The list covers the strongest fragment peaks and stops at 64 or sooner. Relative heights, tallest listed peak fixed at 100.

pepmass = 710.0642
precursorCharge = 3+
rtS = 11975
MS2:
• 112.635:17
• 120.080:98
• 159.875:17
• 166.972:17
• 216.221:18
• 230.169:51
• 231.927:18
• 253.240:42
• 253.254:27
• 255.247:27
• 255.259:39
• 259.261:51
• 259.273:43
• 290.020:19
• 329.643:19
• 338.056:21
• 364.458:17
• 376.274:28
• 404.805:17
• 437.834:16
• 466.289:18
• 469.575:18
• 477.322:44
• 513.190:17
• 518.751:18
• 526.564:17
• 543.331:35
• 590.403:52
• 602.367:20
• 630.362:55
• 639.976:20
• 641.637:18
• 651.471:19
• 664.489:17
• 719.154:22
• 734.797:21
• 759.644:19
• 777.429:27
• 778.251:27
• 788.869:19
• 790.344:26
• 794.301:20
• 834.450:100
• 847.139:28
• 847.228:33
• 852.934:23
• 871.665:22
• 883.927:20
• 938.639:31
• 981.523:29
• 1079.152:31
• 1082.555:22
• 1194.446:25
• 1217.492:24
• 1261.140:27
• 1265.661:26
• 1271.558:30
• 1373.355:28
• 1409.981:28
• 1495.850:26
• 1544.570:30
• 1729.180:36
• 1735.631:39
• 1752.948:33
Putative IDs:
1. (+229.16)-AIESFGFTVEDLLTK(+229.16)	confident
Elemental formula: C93[13C]8H160N18[15N]2O29 | Error: -7.6 ppm | Explained intensity: 31% | Backbone bonds with an ion: 9 of 14 | Source protein: Very long-chain specific acyl-CoA dehydrogenase, mitochondrial (MGAL_10B037094, A0A8B6BWA9) | Order taken from the database: A1-E3, V9-L12
What each peak is: 376.27 = y1, 477.32 = y2, 590.40 = y3, 543.33 = b3, 630.36 = b4, 777.43 = b5, 834.45 = b6, 981.52 = b7, 1082.56 = b8, 602.37 = a4, 120.08 = F immonium, 230.17 = cleaved tag

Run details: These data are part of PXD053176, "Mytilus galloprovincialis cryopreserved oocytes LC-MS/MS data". Biological source: Mytilus galloprovincialis. The sample: material: oocytes; multiplexed conditions: seawater control, DMSO 1.5 M, ethylene glycol 1.5 M, each cryoprotectant with flash freezing or monitored slow freezing; fraction: 7. Protein digestion was performed with trypsin. The instrument in this experiment was LTQ Orbitrap Elite.